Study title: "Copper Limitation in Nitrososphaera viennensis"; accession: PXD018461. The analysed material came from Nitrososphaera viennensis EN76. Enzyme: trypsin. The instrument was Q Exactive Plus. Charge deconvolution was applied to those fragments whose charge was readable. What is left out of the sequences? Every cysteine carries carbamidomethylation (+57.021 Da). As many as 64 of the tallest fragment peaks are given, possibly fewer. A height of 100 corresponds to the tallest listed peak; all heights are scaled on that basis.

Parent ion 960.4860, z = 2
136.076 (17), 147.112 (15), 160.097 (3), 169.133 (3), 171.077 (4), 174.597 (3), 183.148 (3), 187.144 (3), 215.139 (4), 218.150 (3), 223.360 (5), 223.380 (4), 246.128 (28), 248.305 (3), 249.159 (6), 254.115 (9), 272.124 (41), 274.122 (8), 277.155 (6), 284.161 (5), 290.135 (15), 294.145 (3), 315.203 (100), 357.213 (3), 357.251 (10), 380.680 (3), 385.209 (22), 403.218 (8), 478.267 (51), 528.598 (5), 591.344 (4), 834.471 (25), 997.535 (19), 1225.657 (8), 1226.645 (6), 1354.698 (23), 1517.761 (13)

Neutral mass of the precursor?
It comes to 1918.957 Da, via (m/z − 1.00728) × 2.

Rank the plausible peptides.
1. TSTLYEDLYGSVIYPAK, probability 99%

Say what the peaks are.
315.203,y3
478.267,y4
272.124,b3-H2O
834.471,y8
1354.698,y12
385.209,b4-H2O
997.535,y9
136.076,Imm-Y
290.135,b3
147.112,y1
1517.761,y13
1225.657,y11
403.218,b4
277.155,LY internal
249.159,LY-CO internal
215.139,TL internal
171.077,b2-H2O
591.344,y5
357.213,GSVI internal
187.144,TL-CO internal
218.150,y2

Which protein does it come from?
CARDB domain-containing protein (NVIE_000570, A0A060HFT4), residues 88 to 104.

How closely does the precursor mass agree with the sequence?
Theory gives m/z 960.4855; the error is then +0.5 ppm.